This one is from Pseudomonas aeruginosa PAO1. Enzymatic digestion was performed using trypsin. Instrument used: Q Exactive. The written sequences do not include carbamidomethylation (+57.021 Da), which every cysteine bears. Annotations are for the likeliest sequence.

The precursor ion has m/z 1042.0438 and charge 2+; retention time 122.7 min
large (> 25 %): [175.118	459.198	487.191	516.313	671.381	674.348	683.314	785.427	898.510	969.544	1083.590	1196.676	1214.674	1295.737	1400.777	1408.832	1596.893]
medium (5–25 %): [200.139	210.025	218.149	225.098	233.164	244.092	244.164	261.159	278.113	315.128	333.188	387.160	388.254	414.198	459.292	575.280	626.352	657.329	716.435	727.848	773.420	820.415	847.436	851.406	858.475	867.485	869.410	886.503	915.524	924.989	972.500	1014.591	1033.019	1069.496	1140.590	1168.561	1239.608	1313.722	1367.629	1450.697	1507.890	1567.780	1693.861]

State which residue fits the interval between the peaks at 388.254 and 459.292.
The interval measures 71.038 and matches alanine (A), residue mass 71.037.

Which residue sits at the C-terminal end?
Lysine, i.e. K.

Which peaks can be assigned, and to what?
218.149 (y2); 388.254 (y4); 459.292 (y5); 516.313 (y6); 716.435 (y8); 915.524 (y10); 1014.591 (y11); 1214.674 (y13); 1313.722 (y14); 1400.777 (y15); 1596.893 (y17); 867.485 (y18 2+); 924.989 (y19 2+); 487.191 (b4); 683.314 (b6); 869.410 (b8); 1069.496 (b10); 1168.561 (b11); 1239.608 (b12); 727.848 (b14 2+); 1567.780 (b15); 200.139 (y2-H2O); 898.510 (y10-NH3); 1196.676 (y13-H2O); 1295.737 (y14-H2O); 858.475 (y18-H2O 2+); 851.406 (b8-H2O); 459.198 (a4)

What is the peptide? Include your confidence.
* SFDHPVSVAEVAQSIGAGLAK [99%]
Likely interfering peptide: FLADQVIVLNALNPQIASR, charge 2, m/z 1041.59; its peaks: 175.118 (y1); 261.159 (b2); 333.188 (y3); 575.280 (b5); 671.381 (y6); 674.348 (b6); 785.427 (y7); 886.503 (b8); 969.544 (y9); 1083.590 (y10); 1408.832 (y13); 1507.890 (y14)